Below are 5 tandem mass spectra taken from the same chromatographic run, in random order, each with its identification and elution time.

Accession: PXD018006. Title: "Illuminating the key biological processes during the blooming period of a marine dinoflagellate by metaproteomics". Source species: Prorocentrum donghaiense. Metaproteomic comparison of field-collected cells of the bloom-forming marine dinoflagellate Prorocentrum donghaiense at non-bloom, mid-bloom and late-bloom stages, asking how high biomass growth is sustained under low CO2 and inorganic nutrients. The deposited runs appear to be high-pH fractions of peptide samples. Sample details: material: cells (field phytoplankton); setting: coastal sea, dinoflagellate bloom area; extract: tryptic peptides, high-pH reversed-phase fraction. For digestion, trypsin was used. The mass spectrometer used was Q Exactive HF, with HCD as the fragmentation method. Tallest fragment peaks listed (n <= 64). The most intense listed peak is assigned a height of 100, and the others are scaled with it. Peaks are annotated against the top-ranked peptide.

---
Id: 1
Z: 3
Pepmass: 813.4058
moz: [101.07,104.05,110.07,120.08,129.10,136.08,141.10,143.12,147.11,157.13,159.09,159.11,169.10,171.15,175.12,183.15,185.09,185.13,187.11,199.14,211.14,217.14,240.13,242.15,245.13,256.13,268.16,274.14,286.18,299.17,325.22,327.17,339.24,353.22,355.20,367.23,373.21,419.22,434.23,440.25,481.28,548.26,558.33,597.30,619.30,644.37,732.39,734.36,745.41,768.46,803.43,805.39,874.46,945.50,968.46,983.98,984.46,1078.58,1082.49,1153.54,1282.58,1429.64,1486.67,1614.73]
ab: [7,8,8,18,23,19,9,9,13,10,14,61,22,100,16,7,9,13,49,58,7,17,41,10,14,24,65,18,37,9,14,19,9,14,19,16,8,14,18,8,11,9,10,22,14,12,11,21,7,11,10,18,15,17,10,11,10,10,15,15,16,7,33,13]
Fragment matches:
- y1 +R, 175.12
- y4 +STA, 434.23
- y5 +Y, 597.30
- y6 +H, 734.36
- y7 +A, 805.39
- y8 +Y, 968.46
- y9 +N, 1082.49
- y10 +A, 1153.54
- y11 +E, 1282.58
- y12 +F, 1429.64
- y13 +G, 1486.67
- y14 +Q, 1614.73
- y18^2, 983.98
- b2 +VV, 199.14
- b3 +S, 286.18
- b3-H2O, 268.16
- b4-H2O, 367.23
- a2, 171.15
- int PA-CO, 141.10
- int AL-CO, 157.13
- int VS-CO, 159.11
- int PA, 169.10
- int SP, 185.09
- int AL, 185.13
- int VS, 187.11
- int PAA, 240.13
- int LQ, 242.15
- int SPA, 256.13
- int SVS, 274.14
- int LQG, 299.17
- int SPAA, 327.17
- int PAAL, 353.22
- int VSPA, 355.20
- int VSVS, 373.21
- int PAALQ, 481.28
- imm(Q), 101.07
- imm(H), 110.07
- imm(F), 120.08
- imm(Y), 136.08
Hits:
  VVSVSPAALQGFEANYAHYSTAR, 0.99
Retention time: 43.1 min

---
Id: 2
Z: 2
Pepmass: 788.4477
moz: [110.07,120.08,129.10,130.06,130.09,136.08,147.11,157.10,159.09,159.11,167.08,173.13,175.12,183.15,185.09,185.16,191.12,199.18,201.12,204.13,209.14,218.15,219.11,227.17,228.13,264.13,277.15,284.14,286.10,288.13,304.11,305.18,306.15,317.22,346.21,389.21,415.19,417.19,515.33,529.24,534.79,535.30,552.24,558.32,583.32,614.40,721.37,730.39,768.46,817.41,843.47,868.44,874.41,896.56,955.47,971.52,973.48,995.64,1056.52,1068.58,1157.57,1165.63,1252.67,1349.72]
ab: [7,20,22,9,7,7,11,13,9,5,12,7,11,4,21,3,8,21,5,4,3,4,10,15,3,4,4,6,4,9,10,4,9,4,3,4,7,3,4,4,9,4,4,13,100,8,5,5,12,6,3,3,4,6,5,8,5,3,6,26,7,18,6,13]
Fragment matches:
- y1 +R, 175.12
- y5, 515.33
- y6 +V, 614.40
- y8 +ND, 843.47
- y10 +GA, 971.52
- y11 +P, 1068.58
- y11^2, 534.79
- y12 +P, 1165.63
- y12^2, 583.32
- y13 +S, 1252.67
- y14 +P, 1349.72
- b2 +IL, 227.17
- a2, 199.18
- int PS-CO, 157.10
- int PS-H2O, 167.08
- int PS, 185.09
- int VAG, 228.13
- int PPGAND, 552.24
Hits:
  ILPSPPGANDVAGLVR, 0.99
Retention time: 39.5 min

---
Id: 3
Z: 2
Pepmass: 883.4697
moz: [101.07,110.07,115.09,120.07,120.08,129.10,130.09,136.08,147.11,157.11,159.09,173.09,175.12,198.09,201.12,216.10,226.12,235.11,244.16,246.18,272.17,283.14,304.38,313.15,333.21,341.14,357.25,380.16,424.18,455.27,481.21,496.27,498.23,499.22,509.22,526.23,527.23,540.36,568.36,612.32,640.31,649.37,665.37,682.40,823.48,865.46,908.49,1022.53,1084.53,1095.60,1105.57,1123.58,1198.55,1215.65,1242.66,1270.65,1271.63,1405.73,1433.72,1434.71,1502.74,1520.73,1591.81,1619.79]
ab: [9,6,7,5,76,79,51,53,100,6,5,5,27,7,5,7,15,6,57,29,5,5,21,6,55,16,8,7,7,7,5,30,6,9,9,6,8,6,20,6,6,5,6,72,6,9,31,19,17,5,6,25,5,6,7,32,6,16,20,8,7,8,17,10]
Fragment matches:
- y1 +K, 147.11
- y2 +V, 246.18
- y3 +S, 333.21
- y4 +Y, 496.27
- y9, 1084.53
- y10 +N, 1198.55
- b4, 455.27
- b5 +I, 568.36
- b6 +N, 682.40
- b8 +PE, 908.49
- b9 +N, 1022.53
- b10 +T, 1123.58
- b11 +F, 1270.65
- b12 +Y, 1433.72
- b13 +S, 1520.73
- b14 +V, 1619.79
- y1-H2O, 129.10
- y1-NH3, 130.09
- y14-H2O, 1591.81
- b6-NH3, 665.37
- b10-H2O, 1105.57
- b13-H2O, 1502.74
- a5, 540.36
- a11, 1242.66
- int NT-H2O, 198.09
- int NT, 216.10
- int NPE, 341.14
- int NTFY, 526.23
- imm(Q), 101.07
- imm(F), 120.08
- imm(Y), 136.08
Hits:
  RQAVINPENTFYSVK, 0.90
Retention time: 32.9 min

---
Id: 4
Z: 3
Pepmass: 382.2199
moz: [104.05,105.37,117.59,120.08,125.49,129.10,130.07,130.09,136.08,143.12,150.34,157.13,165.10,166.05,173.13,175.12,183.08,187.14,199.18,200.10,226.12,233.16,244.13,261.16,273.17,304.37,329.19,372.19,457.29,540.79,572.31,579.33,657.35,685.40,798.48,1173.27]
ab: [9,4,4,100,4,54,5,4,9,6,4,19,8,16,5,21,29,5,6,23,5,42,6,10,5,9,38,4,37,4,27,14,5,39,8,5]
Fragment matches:
- y1 +R, 175.12
- y3 +PG, 329.19
- y3^2, 165.10
- y4 +K, 457.29
- y5 +D, 572.31
- y6 +L, 685.40
- y7 +I, 798.48
- b2 +AQ, 200.10
- b2-NH3, 183.08
- int FI-CO, 233.16
- int DK, 244.13
- int FI, 261.16
- imm(F), 120.08
Hits:
  AQFILDKPGR, 0.99
Retention time: 25.1 min

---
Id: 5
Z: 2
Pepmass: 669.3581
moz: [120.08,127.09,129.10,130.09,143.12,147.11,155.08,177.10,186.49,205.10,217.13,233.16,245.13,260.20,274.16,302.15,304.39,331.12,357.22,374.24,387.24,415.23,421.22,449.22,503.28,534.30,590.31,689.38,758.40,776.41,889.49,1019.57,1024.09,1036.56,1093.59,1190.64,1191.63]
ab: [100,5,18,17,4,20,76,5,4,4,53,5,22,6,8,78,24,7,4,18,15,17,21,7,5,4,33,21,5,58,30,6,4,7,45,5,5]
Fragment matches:
- y1 +K, 147.11
- y2 +L, 260.20
- y3 +N, 374.24
- y4 +E, 503.28
- y5 +S, 590.31
- y6 +V, 689.38
- y7 +S, 776.41
- y8 +L, 889.49
- y9 +F, 1036.56
- y10 +G, 1093.59
- y11 +P, 1190.64
- b2 +FP, 245.13
- b3 +G, 302.15
- b4 +F, 449.22
- y1-H2O, 129.10
- y1-NH3, 130.09
- y3-NH3, 357.22
- y7-H2O, 758.40
- a2, 217.13
- a3, 274.16
- a4, 421.22
- int PG-CO, 127.09
- int PG, 155.08
- int GF-CO, 177.10
- int GF, 205.10
- int SEN, 331.12
- int PGFL, 415.23
- imm(F), 120.08
Hits:
  FPGFLSVSENLK, 0.99
Retention time: 45.2 min